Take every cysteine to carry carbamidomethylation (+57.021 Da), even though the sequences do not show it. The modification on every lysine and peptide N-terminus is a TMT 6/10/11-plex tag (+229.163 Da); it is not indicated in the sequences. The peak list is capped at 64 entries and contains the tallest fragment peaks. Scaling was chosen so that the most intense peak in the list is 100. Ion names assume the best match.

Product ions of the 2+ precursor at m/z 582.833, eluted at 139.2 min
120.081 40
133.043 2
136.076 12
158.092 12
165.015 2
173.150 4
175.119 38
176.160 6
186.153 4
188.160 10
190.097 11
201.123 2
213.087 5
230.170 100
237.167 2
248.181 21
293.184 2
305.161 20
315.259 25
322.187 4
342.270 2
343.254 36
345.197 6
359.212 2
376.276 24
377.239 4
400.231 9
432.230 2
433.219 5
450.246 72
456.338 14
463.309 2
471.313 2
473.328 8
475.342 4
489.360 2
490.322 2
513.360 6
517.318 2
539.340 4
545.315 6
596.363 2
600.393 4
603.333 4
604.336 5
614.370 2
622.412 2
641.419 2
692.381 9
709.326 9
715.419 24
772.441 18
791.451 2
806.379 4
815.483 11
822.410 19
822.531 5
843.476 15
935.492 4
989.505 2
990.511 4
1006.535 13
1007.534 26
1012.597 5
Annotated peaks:
| m/z | ion |
|---|---|
| 120.081 | imm. F |
| 158.092 | y1-NH3 |
| 175.119 | y1 |
| 230.170 | intact tag |
| 305.161 | y2-NH3 |
| 315.259 | a1 |
| 322.187 | y2 |
| 343.254 | b1 |
| 433.219 | y4-NH3 |
| 450.246 | y4 |
| 456.338 | b2 |
| 513.360 | b3 |
| 600.393 | b4 |
| 709.326 | y7 |
| 715.419 | b5 |
| 772.441 | b6 |
| 815.483 | a7 |
| 822.410 | y8 |
| 843.476 | b7 |
Best hit: ILGSDGAFR (confidence 0.99)
Theoretical neutral mass: 1163.6502 Da
Backbone bonds with an ion: 8 of 8
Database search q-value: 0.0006
Species: Homo sapiens
Residues whose order the peaks leave open: none

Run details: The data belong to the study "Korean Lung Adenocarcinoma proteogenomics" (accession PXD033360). Source species: Homo sapiens. Sample details: material: lung tissue; clinical group: never-smoker lung adenocarcinoma without EGFR or ALK alteration; extract: tryptic peptides, high-pH reversed-phase fraction, global proteome; fraction: 9. Proteins were proteolysed with trypsin. Mass spectrometer: Q Exactive. Fragmentation method: HCD.